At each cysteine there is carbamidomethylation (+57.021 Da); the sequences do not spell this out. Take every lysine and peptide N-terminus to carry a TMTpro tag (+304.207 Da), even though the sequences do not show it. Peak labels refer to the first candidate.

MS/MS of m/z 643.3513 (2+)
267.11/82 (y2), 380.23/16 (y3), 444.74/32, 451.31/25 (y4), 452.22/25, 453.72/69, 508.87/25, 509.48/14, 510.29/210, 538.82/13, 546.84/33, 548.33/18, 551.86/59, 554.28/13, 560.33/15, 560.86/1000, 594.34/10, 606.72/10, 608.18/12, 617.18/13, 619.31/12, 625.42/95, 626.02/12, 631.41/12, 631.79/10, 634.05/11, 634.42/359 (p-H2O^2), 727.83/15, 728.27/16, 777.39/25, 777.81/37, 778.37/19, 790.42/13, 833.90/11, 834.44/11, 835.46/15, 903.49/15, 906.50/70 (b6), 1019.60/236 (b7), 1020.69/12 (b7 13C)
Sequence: NVTDTALTF
Posterior probability: 0.99
PTMs: only the fixed ones
Elemental formula: C51[13C]7H93N11[15N]2O19
Calculated monoisotopic mass: 1284.6886 Da
Precursor mass error: -0.4 ppm
Protein's organism: Streptomyces formicae

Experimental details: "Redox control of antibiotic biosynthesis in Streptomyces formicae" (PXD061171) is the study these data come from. Organism: Streptomyces formicae. The sample: material: whole-cell biomass; medium: SFM agar; time: 5 days growth. Protease used: trypsin. Instrument used: Orbitrap Eclipse. Fragmentation used: CID. Expect fragment mass errors of up to 0.5 m/z.